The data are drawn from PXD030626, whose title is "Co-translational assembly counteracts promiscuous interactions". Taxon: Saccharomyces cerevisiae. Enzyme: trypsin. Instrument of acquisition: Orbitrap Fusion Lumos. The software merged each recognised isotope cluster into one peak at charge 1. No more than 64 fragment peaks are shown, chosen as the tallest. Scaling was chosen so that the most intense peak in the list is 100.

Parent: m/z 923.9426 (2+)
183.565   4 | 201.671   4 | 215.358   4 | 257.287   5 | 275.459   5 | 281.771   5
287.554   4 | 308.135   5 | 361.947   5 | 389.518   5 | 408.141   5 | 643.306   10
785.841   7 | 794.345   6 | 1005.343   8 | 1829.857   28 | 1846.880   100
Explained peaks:
  643.306 b5
  794.345 b13^2+
  785.841 b13-17^2+
  1846.880 p
Proposed peptide: ELREDEKESNENNIK (tentative)
Observed mass: 1845.871 Da